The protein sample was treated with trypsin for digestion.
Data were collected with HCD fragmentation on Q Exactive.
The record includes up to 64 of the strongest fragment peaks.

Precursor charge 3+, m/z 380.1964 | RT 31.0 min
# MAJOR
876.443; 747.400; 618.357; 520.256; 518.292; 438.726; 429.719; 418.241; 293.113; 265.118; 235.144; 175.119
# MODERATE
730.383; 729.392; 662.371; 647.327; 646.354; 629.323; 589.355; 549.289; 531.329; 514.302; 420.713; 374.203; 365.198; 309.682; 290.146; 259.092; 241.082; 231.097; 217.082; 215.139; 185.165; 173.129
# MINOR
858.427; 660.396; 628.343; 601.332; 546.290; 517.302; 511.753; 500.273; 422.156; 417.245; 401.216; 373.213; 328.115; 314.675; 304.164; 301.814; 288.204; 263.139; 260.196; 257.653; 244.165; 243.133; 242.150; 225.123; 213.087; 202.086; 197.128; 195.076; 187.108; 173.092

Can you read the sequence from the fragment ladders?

The precursor, m/z 380.1964 with charge state 3+, has neutral mass 1137.567 Da.

From a start of water plus a proton (19.018), the y ions read from the C-terminal end:
y1 175.119: +156.101 = R
y2 290.146: +115.027 = D
y3 418.241: +128.095 = K
y4 531.329: +113.088 = L/I
y5 618.357: +87.028 = S
y6 747.400: +129.043 = E
y7 876.443: +129.043 = E
From: last y ion; to: whole peptide (MH+); difference: 262.13 = perhaps V + Y (order unknown)

Sequence with mass gaps: [262.13 Da]EESLKDR. L stands for leucine or isoleucine, which have the same mass.

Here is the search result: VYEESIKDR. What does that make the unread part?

VY accounts for the 262.13 gap (calc. 262.132).
Total: 1137.567 Da calculated, 1137.567 Da from the precursor.

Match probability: 99%
What each peak is: 175.12 (y1), 217.08 (int ES), 231.10 (int EE-CO), 235.14 (a2), 241.08 (int EE-H2O), 257.65 (y4-NH3²⁺), 259.09 (int EE), 263.14 (b2), 265.12 (int YE-CO), 290.15 (y2), 293.11 (int YE), 309.68 (y5²⁺), 365.20 (y6-H2O²⁺), 374.20 (y6²⁺), 401.22 (y3-NH3), 418.24 (y3), 422.16 (int YEE), 429.72 (y7-H2O²⁺), 438.73 (y7²⁺), 514.30 (y4-NH3), 520.26 (y8²⁺), 531.33 (y4), 601.33 (y5-NH3), 618.36 (y5), 729.39 (y6-H2O), 747.40 (y6), 858.43 (y7-H2O), 876.44 (y7)